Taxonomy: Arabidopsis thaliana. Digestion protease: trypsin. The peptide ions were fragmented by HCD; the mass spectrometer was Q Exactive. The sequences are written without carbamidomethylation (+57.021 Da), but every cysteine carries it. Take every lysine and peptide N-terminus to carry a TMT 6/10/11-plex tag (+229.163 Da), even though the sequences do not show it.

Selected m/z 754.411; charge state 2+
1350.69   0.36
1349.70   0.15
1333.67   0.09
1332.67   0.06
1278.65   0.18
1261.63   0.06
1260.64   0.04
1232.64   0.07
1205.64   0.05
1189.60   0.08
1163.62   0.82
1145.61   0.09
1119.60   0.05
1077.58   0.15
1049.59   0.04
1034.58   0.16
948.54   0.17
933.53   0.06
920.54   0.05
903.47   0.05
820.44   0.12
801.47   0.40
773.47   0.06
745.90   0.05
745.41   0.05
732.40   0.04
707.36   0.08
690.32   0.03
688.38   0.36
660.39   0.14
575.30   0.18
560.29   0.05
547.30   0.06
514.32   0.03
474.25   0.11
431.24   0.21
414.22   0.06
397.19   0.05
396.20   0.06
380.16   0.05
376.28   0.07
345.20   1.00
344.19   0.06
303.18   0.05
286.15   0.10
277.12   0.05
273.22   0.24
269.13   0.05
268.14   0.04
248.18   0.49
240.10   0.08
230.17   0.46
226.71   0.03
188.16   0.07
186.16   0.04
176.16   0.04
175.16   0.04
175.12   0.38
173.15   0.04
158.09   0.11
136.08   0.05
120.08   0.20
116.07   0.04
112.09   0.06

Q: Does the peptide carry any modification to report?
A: Yes, the peptide bears deamidation on N1.

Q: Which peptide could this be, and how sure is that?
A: N(+0.98)ETILFEQQR [0.99]

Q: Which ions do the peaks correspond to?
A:
mz,ion
112.09,imm. R-NH3
120.08,imm. F
158.09,y1-NH3
175.12,y1
230.17,cleaved tag
277.12,internal-FE
286.15,y2-NH3
303.18,y2
345.20,b1
414.22,y3-NH3
431.24,y3
474.25,b2
547.30,a3
560.29,y4
575.30,b3
660.39,a4
688.38,b4
690.32,y5-NH3
707.36,y5
745.41,prec-H2O++
745.90,prec-NH3++
773.47,a5
801.47,b5
820.44,y6
920.54,a6
933.53,y7
948.54,b6
1034.58,y8
1049.59,a7
1077.58,b7
1145.61,y9-H2O
1163.62,y9
1205.64,b8